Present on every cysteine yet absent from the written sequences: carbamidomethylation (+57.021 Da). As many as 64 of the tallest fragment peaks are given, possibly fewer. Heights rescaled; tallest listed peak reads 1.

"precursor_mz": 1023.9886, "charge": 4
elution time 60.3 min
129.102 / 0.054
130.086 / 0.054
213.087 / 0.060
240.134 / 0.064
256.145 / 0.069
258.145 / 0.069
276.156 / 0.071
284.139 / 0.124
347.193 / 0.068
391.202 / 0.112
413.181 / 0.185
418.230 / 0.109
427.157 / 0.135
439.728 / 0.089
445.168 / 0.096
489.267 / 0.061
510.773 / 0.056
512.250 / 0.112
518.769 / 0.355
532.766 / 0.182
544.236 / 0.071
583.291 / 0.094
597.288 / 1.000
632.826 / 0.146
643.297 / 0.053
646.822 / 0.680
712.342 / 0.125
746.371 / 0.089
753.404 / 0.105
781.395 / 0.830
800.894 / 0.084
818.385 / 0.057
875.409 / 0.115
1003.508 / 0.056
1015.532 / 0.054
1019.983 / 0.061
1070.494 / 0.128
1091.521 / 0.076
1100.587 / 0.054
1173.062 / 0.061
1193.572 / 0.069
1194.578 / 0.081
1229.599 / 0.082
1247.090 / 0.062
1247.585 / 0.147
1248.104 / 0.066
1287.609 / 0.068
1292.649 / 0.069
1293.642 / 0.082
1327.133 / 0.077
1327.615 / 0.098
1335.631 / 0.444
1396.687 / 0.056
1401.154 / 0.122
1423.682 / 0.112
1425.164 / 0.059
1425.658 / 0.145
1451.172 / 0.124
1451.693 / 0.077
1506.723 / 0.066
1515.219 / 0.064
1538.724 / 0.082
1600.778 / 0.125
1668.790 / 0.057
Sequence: GTISREHPWEVMPDLYFYRDPEEIEKEEQAAAEK (confidence 0.99)
Modified residues: none | Molecular formula: C182H270N46O60S | Bonds covered: 17 of 33 | Residues the ladder does not order: G1-H7, P13-D14, F17-D20, P21-E25, E28-Q29, E33-K34
Fragment matches:
b10++ 597.288
b7+ 781.395
b11++ 646.822
y22++ 1335.631
int. PWE 413.181
b9++ 532.766
b20++ 13C 1247.585
y14+ 1600.778
b12++ 712.342
int. PW 284.139
y23++ 1401.154
y8+ 875.409
b7++ 391.202
int. PWEV 512.250
b12+ 1423.682
y4+ 418.230
a7+ 753.404
b8++ 439.728
y7+ 746.371
y14++ 800.894
y20++ 1229.599
b11+ 13C 1293.642
b10+ 13C 1194.578
y22-NH3++ 1327.133
y18++ 1091.521
y2+ 276.156
y2-H2O+ 258.145
b10+ 1193.572
b11+ 1292.649
int. PW-CO 256.145
y3+ 347.193
y25++ 1515.219
b20++ 1247.090
y5+ 489.267
y19++ 1173.062
int. PD 213.087
b14++ 818.385
y9+ 1003.508
y1-NH3+ 130.086
y1-H2O+ 129.102
int. PWEVM 643.297

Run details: Organism(s): Homo sapiens. Recorded for this sample: clinical group: histologically normal; time: fetal; material: ovary; extract: basic reversed-phase peptide fractionation; method: basic reversed-phase fractionation, LTQ Orbitrap Elite; fraction: 22. Proteins were cut into peptides with trypsin. These are HCD spectra.